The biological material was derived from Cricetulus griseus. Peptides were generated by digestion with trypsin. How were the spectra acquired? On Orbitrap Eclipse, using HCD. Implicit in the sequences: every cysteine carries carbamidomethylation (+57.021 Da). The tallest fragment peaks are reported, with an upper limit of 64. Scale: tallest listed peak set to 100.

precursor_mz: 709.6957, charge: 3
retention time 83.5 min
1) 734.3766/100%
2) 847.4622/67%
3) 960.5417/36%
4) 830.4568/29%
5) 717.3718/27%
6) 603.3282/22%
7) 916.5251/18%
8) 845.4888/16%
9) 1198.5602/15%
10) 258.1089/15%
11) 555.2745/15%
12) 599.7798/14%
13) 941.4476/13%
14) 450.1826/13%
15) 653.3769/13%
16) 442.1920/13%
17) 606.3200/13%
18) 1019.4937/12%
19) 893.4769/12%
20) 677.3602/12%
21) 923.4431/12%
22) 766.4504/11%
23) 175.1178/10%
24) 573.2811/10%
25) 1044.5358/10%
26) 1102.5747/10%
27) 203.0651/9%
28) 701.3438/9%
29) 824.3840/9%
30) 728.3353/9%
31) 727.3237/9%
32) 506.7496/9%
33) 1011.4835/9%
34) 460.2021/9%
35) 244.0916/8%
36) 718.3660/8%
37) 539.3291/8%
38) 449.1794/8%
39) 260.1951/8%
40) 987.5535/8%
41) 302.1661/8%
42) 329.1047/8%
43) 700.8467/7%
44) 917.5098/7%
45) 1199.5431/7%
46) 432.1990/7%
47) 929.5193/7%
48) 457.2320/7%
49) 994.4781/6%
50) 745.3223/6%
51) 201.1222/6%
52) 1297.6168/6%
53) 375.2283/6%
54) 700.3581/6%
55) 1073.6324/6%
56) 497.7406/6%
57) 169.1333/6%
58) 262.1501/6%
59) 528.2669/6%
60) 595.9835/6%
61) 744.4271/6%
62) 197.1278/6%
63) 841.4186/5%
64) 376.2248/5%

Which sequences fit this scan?
EAGTKEEPVAADVINPM[Oxidation]ALR (confident)

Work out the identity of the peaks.
y1+: 175.1178
y5+: 603.3282
y5++: 302.1661
y6+: 717.3718
y7+: 830.4568
y8+: 929.5193
y9+: 1044.5358
b3+: 258.1089
b7+: 745.3223
b9+: 941.4476
b10++: 506.7496
b12+: 1198.5602
b12++: 599.7798
b13+: 1297.6168
y5-CH4SO+: 539.3291
y6-NH3+: 700.3581
y7-CH4SO+: 766.4504
b7-H2O+: 727.3237
b8-H2O+: 824.3840
b9-H2O+: 923.4431
b10-H2O+: 994.4781
b10-H2O++: 497.7406
Probable second peptide in the scan: SDGSLLLGASSLSGR, charge 2, m/z 710.37; its peaks: b2+ 203.0651, b5+ 460.2021, b6+ 573.2811, y6+ 606.3200, y8+ 734.3766, y9+ 847.4622, y10+ 960.5417, y11+ 1073.6324